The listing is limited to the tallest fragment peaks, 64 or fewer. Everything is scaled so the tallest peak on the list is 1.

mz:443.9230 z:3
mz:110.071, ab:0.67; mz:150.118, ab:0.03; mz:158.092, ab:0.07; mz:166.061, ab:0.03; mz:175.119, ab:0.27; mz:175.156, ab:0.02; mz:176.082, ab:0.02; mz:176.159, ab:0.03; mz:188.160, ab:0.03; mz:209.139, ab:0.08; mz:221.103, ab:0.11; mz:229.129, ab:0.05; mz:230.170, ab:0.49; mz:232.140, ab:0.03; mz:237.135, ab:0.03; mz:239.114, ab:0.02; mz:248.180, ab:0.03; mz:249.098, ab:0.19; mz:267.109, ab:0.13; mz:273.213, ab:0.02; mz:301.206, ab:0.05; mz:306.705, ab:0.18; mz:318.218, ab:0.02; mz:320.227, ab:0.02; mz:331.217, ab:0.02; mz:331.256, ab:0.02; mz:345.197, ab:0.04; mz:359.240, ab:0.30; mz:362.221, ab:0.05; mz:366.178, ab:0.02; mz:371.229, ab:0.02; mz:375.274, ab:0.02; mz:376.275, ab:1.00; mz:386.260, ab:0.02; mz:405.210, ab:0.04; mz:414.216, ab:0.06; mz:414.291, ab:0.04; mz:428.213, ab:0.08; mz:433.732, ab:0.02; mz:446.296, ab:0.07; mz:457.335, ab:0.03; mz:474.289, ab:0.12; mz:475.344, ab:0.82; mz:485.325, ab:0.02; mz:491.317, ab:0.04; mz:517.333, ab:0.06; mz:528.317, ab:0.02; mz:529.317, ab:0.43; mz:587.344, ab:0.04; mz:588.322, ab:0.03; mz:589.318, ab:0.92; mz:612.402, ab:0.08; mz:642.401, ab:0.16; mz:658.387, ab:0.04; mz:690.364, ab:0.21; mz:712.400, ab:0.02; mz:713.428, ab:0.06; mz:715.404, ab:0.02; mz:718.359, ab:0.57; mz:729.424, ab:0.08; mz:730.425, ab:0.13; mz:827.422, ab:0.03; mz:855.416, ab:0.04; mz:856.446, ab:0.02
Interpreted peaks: imm(H) (110.071), int HV-28 (209.139), cleaved tag (230.170), int HV (237.135), int EH-28 (239.114), int EH-18 (249.098), int EH (267.109), y3(2+) (306.705), y4-18(2+) (362.221), int EHV (366.178), y4(2+) (371.229), y1 (376.275), b5(2+) (428.213), a2 (446.296), y2-18 (457.335), b2 (474.289), y2 (475.344), b3 (589.318), y3 (612.402), a4 (690.364), b4 (718.359), a5 (827.422), b5 (855.416)
Sequence: (tmt)-PFDEHVK(tmt)
Probability correct: 95%
Formula: C56[13C]8H98N12[15N]2O16; Calculated mass: 1328.7494 Da; Precursor mass error: -1.7 ppm; Explained intensity: 70%; Bonds covered: 5 of 6; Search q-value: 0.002; Protein: Albumin (ALB, P02769); Location: 59-65; Measured neutral mass: 1328.747 Da; Order not fixed by the main ion series: P1-F2

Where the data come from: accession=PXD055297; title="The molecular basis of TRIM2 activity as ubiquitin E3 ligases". Species listed for the study: Homo sapiens and Mus musculus. Experimental condition: method: TMT isobaric labelling, high pH reversed-phase fractionation, nanoLC-MS/MS DDA; fraction: fraction 10. Proteolysis: trypsin. The data were collected using HCD fragmentation.